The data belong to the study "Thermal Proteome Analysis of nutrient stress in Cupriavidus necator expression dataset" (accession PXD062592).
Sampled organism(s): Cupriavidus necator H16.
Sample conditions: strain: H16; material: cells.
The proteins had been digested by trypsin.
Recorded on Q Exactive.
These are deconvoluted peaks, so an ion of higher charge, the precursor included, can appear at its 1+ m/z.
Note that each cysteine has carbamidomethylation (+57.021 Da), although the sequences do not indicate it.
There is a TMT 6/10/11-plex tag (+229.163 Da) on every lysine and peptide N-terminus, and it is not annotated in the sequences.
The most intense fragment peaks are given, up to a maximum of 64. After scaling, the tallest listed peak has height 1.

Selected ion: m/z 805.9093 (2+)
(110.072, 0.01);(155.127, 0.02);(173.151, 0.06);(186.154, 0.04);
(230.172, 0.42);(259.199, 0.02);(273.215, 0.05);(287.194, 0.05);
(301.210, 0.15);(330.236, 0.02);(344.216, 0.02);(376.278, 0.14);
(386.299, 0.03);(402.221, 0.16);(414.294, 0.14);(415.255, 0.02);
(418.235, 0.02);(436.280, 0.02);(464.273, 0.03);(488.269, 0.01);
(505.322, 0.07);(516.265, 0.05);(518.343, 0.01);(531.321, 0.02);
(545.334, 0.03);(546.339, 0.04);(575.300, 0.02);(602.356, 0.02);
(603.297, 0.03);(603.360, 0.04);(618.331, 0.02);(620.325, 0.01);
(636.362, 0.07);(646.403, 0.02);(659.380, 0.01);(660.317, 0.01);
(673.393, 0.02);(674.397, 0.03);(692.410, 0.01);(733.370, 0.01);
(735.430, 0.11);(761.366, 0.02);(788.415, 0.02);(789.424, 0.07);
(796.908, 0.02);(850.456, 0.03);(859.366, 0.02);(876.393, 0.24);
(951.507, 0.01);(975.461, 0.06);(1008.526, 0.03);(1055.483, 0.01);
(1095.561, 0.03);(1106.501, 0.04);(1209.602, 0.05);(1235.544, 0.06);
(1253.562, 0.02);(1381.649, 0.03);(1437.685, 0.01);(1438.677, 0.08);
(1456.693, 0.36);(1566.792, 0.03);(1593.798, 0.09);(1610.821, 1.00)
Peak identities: 376.278 [y_1 +K], 505.322 [y_2 +E], 636.362 [y_3 +M], 735.430 [y_4 +V], 850.456 [y_5 +D], 951.507 [y_6 +T], 1008.526 [y_7 +G], 1095.561 [y_8 +S], 1209.602 [y_9 +N], 287.194 [b_1 +G], 402.221 [b_2 +D], 516.265 [b_3 +N], 603.297 [b_4 +S], 660.317 [b_5 +G], 761.366 [b_6 +T], 876.393 [b_7 +D], 975.461 [b_8 +V], 1106.501 [b_9 +M], 1235.544 [b_10 +E], 859.366 [b_7-NH3], 259.199 [a_1], 488.269 [a_3], 575.300 [a_4], 733.370 [a_6], 796.908 [parent-H2O^2], 1610.821 [parent], 230.172 [cleaved tag]
Sequence: GDNSGTDVMEK
Confidence: firm
Explained intensity: 63%
Bond coverage: 10 of 10
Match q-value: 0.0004
Protein: ABC-type transporter, periplasmic component: SulT family (H16_A1019, Q0KCW0)
Precursor neutral mass: 1609.804 Da
Stretches of unproven order: none